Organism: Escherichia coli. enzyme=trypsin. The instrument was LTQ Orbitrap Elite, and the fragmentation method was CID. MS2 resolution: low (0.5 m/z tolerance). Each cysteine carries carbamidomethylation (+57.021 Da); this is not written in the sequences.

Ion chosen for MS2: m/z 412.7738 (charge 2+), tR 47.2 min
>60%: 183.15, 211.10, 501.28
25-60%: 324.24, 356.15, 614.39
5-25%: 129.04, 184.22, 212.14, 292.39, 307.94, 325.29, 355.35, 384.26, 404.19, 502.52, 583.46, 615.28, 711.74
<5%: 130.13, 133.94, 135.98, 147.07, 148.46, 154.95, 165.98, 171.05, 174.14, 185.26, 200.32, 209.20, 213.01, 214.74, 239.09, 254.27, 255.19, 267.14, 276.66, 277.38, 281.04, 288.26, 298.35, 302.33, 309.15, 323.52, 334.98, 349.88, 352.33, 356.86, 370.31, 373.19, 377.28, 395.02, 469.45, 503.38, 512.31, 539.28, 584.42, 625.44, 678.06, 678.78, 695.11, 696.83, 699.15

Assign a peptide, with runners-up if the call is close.
IPLPTRK
Est. probability: 0.95
Also possible: none

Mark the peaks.
y1-H2O (129.04) | y1 (147.07) | a2 (183.15) | b2 (211.10) | y5(2+) (307.94) | b3 (324.24) | y6(2+) (356.15) | y4 (501.28) | y5 (614.39) | y5 isotope (615.28)

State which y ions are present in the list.
y1, y4, y5 and y6.

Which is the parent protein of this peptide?
Small ribosomal subunit protein uS10 (rpsJ, P0A7R7), residues 40 to 46.

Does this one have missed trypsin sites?
Yes, 1; the enzyme did not cut after R6.